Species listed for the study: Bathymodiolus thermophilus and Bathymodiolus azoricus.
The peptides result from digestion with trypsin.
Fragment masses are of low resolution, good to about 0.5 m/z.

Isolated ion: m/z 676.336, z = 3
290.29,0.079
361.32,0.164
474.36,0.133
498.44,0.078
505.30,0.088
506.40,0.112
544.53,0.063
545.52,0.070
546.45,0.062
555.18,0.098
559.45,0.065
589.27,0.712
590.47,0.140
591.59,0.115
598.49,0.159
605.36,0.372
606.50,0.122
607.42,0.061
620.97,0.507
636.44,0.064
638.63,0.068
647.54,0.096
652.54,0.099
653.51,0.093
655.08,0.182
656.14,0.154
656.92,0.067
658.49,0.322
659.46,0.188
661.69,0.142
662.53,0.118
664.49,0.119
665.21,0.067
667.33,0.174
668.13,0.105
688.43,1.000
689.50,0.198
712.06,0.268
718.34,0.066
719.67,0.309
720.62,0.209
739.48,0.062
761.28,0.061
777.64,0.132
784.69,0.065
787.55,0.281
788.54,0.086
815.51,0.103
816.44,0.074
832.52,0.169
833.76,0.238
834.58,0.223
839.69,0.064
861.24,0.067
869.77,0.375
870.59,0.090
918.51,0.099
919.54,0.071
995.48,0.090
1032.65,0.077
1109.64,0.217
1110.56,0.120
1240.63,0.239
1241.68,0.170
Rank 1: YNEVVNIYNMVVDLADR, probability 0.99
PTMs: none
Matched intensity: 62%
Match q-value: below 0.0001
Measured neutral mass: 2025.986 Da
Fragment ions: 688.43 -> y_6; 589.27 -> y_5; 620.97 -> b_10^2; 869.77 -> b_15^2; 605.36 -> b_5; 787.55 -> y_7; 712.06 -> y_12^2; 1240.63 -> b_10; 1109.64 -> b_9; 689.50 -> y_6 M+1; 655.08 -> y_11^2; 1241.68 -> b_10 M+1; 832.52 -> b_7; 361.32 -> y_3; 598.49 -> y_10^2; 590.47 -> y_5 M+1; 474.36 -> y_4; 777.64 -> b_13^2; 606.50 -> b_5 M+1; 1110.56 -> b_9 M+1; 506.40 -> b_4; 815.51 -> b_7-NH3; 918.51 -> y_8; 995.48 -> b_8; 788.54 -> y_7 M+1; 290.29 -> y_2; 498.44 -> b_8^2; 1032.65 -> y_9; 919.54 -> y_8 M+1